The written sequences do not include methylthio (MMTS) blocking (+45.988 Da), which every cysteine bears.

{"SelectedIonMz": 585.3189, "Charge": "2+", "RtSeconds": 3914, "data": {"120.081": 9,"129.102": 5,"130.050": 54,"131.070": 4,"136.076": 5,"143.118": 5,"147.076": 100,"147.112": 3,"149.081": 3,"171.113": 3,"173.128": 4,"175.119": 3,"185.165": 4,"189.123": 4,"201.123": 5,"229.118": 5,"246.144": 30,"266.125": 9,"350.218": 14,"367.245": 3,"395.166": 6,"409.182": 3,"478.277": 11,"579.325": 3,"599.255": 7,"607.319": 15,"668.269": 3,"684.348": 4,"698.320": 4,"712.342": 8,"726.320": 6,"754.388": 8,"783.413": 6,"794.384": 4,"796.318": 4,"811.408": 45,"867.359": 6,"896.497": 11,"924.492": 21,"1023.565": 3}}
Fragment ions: {"y1 +Q": 147.076, "y2 +V": 246.144, "b3 +IVH": 350.218, "b4 +Q": 478.277, "b5 +E": 607.319, "b6 +F": 754.388, "b7 +G": 811.408, "b8 +I": 924.492, "b9 +V": 1023.565, "y1-NH3": 130.050, "y2-NH3": 229.118, "b7-NH3": 794.384, "a2": 185.165, "a5": 579.325, "a7": 783.413, "a8": 896.497, "GI-CO internal": 143.118, "GI internal": 171.113, "HQ internal": 266.125, "HQE internal": 395.166, "Imm-F": 120.081}
Sequence: IVHQEFGIVQ, 0.99
Monoisotopic mass: 1168.6241 Da
Error: -0.7 ppm
Cleavages seen: 7 of 9
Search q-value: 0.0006
Protein match: Glyceraldehyde-3-phosphate dehydrogenase (Mp_6g02290, A0AAF6BMP3)
Location: 255-264
Protein's organism: Marchantia polymorpha
Precursor neutral mass: 1168.623 Da
Peptide ends: one end was not made by the enzyme
Stretches of unproven order: I1-H3

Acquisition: Species: Marchantia polymorpha. Proteins were digested with trypsin. Peptides were fragmented with HCD and the spectra were recorded on Orbitrap Exploris 480.